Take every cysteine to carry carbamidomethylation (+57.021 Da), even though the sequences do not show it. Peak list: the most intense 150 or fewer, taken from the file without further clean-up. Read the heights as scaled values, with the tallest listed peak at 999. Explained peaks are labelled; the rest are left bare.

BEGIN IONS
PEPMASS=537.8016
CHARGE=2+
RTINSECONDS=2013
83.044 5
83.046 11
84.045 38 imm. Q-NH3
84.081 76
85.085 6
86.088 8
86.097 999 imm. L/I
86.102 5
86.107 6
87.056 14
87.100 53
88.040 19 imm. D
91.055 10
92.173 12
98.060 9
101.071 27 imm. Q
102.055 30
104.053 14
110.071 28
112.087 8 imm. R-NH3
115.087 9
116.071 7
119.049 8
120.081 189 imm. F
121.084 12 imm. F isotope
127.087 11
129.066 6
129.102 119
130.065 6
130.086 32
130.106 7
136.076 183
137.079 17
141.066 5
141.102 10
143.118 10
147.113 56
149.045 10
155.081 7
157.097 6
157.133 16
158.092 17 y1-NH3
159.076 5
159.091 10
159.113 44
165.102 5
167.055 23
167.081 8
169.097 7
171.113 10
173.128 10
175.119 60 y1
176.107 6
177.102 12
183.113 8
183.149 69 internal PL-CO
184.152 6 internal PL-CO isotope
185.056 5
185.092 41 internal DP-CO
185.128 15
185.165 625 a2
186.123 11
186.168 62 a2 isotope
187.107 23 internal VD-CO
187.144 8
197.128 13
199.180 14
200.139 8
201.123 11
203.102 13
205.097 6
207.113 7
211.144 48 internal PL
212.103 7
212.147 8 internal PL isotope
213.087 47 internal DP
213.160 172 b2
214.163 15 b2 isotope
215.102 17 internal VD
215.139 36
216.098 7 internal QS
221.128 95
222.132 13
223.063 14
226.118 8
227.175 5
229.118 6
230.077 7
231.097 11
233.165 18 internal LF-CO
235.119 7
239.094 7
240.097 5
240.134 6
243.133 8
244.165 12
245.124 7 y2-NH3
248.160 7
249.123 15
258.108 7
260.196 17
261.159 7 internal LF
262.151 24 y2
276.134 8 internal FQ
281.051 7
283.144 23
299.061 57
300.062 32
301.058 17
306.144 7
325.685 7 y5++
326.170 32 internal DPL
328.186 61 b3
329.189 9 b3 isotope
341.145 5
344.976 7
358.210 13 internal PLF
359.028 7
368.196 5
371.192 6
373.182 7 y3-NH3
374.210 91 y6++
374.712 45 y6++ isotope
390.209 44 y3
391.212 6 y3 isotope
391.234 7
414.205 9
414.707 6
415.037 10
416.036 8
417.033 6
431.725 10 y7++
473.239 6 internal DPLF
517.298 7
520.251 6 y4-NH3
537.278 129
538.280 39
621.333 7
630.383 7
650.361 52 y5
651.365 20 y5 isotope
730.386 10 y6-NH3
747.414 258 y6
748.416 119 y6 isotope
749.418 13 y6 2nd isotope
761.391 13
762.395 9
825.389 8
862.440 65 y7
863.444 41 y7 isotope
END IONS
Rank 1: LVDPLFQSR (confident)
Elemental formula: C49H79N13O14; Error: +1.6 ppm; Bond coverage: 6 of 8; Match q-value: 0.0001; Protein match: Trimethylamine-N-oxide reductase (torA, B6ES41); Position in protein: 541-549; Neutral mass: 1073.589 Da; Residues whose order the peaks leave open: L1-V2, L5-F6

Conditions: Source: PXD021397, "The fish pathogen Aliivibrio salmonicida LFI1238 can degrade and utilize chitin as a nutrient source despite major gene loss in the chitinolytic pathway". In terms of species, the sample is from Aliivibrio salmonicida LFI1238. The sample: strain: LFI1238; medium: minimal medium with 1% beta-chitin as sole carbon source; time: mid-exponential phase. Peptides were generated by digestion with trypsin. Instrument = Q Exactive; fragmentation = HCD.